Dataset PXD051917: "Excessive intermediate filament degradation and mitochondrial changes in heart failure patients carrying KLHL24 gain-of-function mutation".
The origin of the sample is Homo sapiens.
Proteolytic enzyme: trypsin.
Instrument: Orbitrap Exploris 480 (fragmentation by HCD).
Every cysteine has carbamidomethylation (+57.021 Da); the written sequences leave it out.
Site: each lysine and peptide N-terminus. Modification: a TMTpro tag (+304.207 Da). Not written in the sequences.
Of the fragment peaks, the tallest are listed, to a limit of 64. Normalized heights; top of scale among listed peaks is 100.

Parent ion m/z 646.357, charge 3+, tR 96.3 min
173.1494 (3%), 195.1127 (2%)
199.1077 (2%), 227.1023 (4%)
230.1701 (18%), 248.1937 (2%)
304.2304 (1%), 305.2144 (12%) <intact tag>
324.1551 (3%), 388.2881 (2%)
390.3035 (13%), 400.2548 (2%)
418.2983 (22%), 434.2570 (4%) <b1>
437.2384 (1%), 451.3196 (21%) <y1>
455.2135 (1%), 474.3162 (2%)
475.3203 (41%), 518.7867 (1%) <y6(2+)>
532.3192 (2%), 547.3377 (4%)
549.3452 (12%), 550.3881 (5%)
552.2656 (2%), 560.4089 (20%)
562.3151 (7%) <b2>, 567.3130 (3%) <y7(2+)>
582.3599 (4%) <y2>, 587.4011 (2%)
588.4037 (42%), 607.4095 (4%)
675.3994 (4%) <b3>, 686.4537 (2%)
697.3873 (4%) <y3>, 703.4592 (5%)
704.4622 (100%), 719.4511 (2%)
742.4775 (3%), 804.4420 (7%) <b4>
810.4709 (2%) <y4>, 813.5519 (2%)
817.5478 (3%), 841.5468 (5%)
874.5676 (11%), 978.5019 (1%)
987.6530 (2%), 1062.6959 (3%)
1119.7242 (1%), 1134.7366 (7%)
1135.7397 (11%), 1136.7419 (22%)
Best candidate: EQLEPPEIDMK (prob. 90%)
Elemental formula: C73[13C]14H143N15[15N]4O27S
Calculated monoisotopic mass: 1936.0473 Da
Share of listed intensity explained: 15%
Backbone bonds with an ion: 9 of 10
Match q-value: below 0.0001
Looks chimeric with: IGIPGVK [z=2] - 475.32 b2 | 550.39 y2 | 588.40 b3 | 607.41 y3 | 704.46 y4 | 742.48 b5 | 817.55 y5 | 841.55 b6 | 874.57 y6